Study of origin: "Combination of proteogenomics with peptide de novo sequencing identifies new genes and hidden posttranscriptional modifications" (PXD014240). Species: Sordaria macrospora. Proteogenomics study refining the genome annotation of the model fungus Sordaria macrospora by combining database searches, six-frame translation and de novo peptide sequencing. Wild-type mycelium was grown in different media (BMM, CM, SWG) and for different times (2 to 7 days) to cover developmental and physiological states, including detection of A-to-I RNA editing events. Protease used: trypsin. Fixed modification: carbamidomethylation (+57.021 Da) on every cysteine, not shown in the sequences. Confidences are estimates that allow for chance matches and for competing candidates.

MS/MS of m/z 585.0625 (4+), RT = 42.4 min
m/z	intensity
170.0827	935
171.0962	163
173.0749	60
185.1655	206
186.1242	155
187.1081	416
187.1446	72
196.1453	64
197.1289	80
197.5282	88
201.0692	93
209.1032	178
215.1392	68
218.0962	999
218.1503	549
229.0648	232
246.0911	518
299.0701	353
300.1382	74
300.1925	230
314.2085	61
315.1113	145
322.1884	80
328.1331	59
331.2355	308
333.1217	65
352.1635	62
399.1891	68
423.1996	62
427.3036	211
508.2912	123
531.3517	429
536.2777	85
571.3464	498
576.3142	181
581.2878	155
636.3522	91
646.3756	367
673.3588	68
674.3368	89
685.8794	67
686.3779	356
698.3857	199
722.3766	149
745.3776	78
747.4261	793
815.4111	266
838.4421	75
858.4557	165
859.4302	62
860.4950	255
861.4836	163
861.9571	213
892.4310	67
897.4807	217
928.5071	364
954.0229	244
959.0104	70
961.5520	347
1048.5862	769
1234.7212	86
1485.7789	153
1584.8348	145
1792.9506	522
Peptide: NMSVIAHVDHGKSTLTDSLLAK
Probability: 0.99
Elemental formula: C100H169N29O33S
Precursor error: +2.2 ppm
Share of listed intensity explained: 57%
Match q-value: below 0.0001
Protein: Elongation factor 2 (SMACR_00852, A0A8S9A7J5)
Position in protein: 21-42
Taxon: Sordaria macrospora
Peak annotations:
- a2, 218.0962
- y7, 747.4261
- y10, 1048.5862
- y2, 218.1503
- y17, 1792.9506
- b2, 246.0911
- y5, 531.3517
- int. SV, 187.1081
- y6, 646.3756
- y9, 961.5520
- y3, 331.2355
- y8, 860.4950
- b2-NH3, 229.0648
- int. SVI, 300.1925
- int. AH, 209.1032
- b11++, 581.2878
- int. GK, 186.1242
- y14, 1485.7789
- b3-H2O, 315.1113
- y15, 1584.8348
- int. IAH, 322.1884
- int. TL-H2O, 197.1289
- int. TL-CO, 187.1446
- int. TL, 215.1392
- y13++, 685.8794
- b3, 333.1217
- int. AHVD, 423.1996
- int. HVD, 352.1635
- y3-NH3, 314.2085